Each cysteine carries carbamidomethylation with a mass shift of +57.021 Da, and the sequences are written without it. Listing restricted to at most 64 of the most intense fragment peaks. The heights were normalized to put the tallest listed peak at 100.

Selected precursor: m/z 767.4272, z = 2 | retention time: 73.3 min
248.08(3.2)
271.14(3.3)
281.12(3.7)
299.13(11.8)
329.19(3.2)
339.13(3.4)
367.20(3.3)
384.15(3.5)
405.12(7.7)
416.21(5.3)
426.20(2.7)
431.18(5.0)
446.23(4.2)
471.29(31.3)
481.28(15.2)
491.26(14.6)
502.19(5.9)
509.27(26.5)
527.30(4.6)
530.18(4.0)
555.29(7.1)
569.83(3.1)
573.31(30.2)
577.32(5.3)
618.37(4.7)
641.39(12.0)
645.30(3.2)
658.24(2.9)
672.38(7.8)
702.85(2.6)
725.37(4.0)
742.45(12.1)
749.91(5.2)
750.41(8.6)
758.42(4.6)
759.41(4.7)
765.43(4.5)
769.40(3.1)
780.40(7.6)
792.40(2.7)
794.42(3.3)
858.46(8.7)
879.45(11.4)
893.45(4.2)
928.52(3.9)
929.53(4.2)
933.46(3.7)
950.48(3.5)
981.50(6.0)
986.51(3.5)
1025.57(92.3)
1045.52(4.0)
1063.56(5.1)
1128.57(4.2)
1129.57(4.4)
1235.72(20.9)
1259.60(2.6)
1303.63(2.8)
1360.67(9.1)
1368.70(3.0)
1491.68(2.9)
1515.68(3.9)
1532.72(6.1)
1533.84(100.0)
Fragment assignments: 271.14 (a4) | 281.12 (b4-H2O) | 299.13 (b4) | 471.29 (y5) | 481.28 (a6) | 491.26 (b6-H2O) | 509.27 (b6) | 569.83 (y11++) | 618.37 (y12++) | 641.39 (y7) | 742.45 (y8) | 758.42 (p-H2O++) | 792.40 (b8) | 893.45 (b9) | 928.52 (y9) | 929.53 (y9 13C) | 950.48 (b10) | 1025.57 (y10) | 1063.56 (b11) | 1235.72 (y12) | 1533.84 (p)
What it could be:
#1 GPGSPLPWTGLPGAVK (75%)
#2 GPGSPIPWTGLPGAVK (20%)
Neutral mass: 1532.840 Da
Another precursor seems to contribute: DGPNYQWVPFPGR, charge 2, m/z 766.87; its peaks: 329.19 (y3) | 384.15 (b4) | 573.31 (y5) | 672.38 (y6) | 858.46 (y7) | 1360.67 (y11)

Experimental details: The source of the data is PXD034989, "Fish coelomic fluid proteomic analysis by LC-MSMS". Protease: trypsin. The experiment used timsTOF Pro as its mass spectrometer.